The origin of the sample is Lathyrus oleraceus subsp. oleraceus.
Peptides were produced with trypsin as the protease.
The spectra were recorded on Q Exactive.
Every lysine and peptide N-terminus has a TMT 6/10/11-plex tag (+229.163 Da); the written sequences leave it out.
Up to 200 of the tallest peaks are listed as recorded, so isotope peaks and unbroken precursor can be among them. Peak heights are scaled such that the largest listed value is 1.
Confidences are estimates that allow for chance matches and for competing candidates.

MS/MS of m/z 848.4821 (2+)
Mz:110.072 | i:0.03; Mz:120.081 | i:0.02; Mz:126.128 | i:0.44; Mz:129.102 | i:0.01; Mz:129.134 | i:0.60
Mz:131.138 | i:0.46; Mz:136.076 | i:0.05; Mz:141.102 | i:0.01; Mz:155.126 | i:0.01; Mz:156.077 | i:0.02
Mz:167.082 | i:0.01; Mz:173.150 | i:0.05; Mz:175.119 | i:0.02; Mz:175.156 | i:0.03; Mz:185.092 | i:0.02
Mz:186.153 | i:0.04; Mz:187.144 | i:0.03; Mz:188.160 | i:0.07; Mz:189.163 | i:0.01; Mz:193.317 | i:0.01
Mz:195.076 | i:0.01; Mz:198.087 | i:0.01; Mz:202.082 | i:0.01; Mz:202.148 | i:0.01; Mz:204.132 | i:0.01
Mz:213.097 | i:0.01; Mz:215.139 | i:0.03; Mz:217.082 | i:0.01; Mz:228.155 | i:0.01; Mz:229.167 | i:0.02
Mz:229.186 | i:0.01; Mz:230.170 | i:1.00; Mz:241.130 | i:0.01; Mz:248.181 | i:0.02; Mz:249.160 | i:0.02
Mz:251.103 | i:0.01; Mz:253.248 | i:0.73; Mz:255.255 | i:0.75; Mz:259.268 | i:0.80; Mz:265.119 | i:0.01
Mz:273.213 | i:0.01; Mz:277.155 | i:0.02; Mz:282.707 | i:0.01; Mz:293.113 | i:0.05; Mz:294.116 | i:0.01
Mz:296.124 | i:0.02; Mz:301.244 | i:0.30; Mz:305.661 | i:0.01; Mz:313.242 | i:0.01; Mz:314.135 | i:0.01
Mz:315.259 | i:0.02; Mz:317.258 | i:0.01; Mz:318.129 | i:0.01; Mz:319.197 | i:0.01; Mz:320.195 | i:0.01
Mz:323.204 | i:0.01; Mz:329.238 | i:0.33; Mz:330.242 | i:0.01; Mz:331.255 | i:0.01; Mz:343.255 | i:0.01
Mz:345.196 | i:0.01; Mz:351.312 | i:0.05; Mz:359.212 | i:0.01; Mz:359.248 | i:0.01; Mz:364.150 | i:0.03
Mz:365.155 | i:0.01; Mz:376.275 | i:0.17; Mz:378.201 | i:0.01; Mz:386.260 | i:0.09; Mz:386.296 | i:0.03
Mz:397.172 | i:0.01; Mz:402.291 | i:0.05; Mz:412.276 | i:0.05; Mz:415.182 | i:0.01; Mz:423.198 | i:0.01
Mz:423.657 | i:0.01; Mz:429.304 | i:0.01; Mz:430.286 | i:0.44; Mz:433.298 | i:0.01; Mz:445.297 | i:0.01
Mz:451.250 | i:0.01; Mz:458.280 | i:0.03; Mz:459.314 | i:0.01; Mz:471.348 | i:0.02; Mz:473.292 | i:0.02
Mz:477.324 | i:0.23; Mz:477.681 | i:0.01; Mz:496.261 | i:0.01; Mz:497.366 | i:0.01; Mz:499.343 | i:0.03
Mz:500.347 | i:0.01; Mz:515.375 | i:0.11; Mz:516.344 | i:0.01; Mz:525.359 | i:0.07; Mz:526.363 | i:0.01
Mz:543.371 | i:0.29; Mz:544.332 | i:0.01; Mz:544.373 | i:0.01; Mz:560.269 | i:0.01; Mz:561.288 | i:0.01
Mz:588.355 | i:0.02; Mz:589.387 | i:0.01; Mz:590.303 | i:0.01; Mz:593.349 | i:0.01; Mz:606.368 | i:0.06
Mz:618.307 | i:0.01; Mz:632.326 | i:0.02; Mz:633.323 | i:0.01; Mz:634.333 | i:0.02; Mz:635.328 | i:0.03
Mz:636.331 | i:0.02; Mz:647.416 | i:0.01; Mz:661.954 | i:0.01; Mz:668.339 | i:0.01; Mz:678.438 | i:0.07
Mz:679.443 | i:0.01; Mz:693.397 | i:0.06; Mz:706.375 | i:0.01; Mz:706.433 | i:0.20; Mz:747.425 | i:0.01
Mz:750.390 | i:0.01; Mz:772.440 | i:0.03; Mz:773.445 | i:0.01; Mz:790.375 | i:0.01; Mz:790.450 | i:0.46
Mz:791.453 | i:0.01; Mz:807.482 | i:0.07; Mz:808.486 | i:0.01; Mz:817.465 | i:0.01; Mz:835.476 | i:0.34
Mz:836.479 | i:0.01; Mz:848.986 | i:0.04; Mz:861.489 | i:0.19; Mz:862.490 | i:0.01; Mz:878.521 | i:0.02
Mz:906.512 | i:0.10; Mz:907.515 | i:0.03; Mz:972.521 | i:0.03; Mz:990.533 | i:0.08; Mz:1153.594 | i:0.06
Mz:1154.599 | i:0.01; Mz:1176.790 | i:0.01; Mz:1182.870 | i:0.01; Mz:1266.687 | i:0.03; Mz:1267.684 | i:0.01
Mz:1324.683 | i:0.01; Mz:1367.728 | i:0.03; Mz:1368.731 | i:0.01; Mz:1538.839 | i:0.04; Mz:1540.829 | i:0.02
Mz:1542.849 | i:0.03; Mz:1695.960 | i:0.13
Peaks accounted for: 376.275: y(1) +K | 477.324: y(2) +T | 606.368: y(3) +E | 693.397: y(4) +S | 790.450: y(5) +P | 861.489: y(6) +A | 990.533: y(7) +E | 1153.594: y(8) +Y | 1266.687: y(9) +L | 1367.728: y(10) +T | 329.238: b(1) +V | 430.286: b(2) +T | 543.371: b(3) +L | 706.433: b(4) +Y | 835.476: b(5) +E | 906.512: b(6) +A | 359.248: y(1)-NH3 | 459.314: y(2)-H2O | 588.355: y(3)-H2O | 772.440: y(5)-H2O | 972.521: y(7)-H2O | 412.276: b(2)-H2O | 525.359: b(3)-H2O | 817.465: b(5)-H2O | 301.244: a(1) | 402.291: a(2) | 515.375: a(3) | 678.438: a(4) | 807.482: a(5) | 878.521: a(6) | 1695.960: parent | 167.082: int. PS-H2O | 185.092: int. PS | 187.144: int. TL-CO | 215.139: int. TL | 217.082: int. SE | 249.160: int. LY-CO | 265.119: int. YE-CO | 277.155: int. LY | 293.113: int. YE | 296.124: int. PSE-H2O | 314.135: int. PSE | 318.129: int. SET | 364.150: int. YEA | 378.201: int. TLY | 415.182: int. PSET | 136.076: imm Y | 230.170: whole tag | 126.128: reporter | 129.134: reporter | 131.138: reporter | 294.116: int. YE iso1 | 330.242: b(1) iso1 | 365.155: int. YEA iso1 | 526.363: b(3)-H2O iso1 | 544.373: b(3) iso1 | 679.443: a(4) iso1 | 773.445: y(5)-H2O iso1 | 791.453: y(5) iso1 | 808.486: a(5) iso1 | 836.479: b(5) iso1 | 862.490: y(6) iso1 | 907.515: b(6) iso1 | 1154.599: y(8) iso1 | 1267.684: y(9) iso1 | 1368.731: y(10) iso1
Match: VTLYEAPSETK (0.99)
Elemental formula: C71[13C]8H128N14[15N]2O24; Error: -0.0 ppm; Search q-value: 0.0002; Neutral mass: 1694.950 Da; Order not fixed by the main ion series: none